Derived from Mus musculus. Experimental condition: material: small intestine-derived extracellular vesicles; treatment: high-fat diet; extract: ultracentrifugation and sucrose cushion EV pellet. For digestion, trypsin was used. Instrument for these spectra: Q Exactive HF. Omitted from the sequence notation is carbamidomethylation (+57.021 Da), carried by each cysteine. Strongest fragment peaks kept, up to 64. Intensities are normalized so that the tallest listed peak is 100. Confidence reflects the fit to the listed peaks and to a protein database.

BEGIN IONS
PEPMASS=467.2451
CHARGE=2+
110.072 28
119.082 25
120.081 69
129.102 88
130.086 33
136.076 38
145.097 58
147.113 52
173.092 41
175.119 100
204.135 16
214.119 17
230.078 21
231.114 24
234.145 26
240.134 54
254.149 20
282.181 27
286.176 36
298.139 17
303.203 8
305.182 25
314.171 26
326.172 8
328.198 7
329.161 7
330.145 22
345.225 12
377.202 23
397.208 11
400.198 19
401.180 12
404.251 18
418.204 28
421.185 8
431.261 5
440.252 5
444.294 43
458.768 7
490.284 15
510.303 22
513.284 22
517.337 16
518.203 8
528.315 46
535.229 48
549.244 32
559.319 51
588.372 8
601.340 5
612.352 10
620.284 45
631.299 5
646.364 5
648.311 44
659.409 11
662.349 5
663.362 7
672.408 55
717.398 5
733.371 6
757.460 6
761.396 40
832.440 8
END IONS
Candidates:
- TALLNMDR	near certain, 99%
Molecular formula: C38H68N12O13S
Theoretical neutral mass: 932.4750 Da
Share of listed intensity explained: 24%
Bond coverage: 6 of 7
Organism: Mus musculus
Neutral mass: 932.476 Da
Residues whose order the peaks leave open: M6-D7
Assignments:
- a2, 145.097
- b2, 173.092
- y1, 175.119
- b3, 286.176
- y3, 421.185
- y4-NH3, 518.203
- y4, 535.229
- y5, 648.311
- y6, 761.396
- y7, 832.440